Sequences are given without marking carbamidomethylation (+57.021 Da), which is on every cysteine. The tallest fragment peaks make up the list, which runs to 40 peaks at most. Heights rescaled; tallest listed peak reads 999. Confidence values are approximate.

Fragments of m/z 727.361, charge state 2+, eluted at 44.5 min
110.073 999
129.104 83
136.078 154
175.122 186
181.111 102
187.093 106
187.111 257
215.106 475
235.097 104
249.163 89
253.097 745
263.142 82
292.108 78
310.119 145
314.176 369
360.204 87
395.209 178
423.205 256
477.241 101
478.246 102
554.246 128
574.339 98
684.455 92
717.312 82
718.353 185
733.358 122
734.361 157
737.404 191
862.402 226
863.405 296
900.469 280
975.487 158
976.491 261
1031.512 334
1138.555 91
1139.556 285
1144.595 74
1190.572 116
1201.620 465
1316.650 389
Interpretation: HDGLMYYTIGQR, confident, 99%
Chemical formula: C64H96N18O19S
Intensity explained: 58%
Precursor neutral mass: 1452.707 Da
Residues the ladder does not order: T8-I9, G10-Q11
Fragment annotation:
* 110.073 = Imm-H
* 253.097 = b2
* 1201.620 = y10
* 1316.650 = y11
* 1031.512 = y8
* 900.469 = y7
* 423.205 = b4
* 737.404 = y6
* 175.122 = y1
* 718.353 = precursor-18^2+
* 395.209 = a4
* 136.078 = Imm-Y
* 310.119 = b3
* 554.246 = b5
* 574.339 = y5
* 360.204 = y3
* 717.312 = b6
* 292.108 = b3-18
* 1144.595 = y9
Probable second peptide in the scan: DVVYIEAEESAAR/2 at m/z 726.36, with b2 215.106, b3 314.176, b4 477.241, y7 733.358, y8 862.402, y9 975.487, y10 1138.555

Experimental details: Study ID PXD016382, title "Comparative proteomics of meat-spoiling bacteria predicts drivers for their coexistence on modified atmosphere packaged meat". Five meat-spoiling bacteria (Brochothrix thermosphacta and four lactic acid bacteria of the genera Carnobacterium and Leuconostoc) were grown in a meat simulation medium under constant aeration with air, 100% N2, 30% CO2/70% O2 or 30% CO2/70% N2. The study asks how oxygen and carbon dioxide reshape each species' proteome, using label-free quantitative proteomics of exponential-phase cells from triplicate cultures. Recorded for this sample: material: bacterial cells; medium: meat simulation medium; time: exponential growth phase. Proteins were proteolysed with trypsin. Instrument = Q Exactive HF-X; fragmentation = HCD.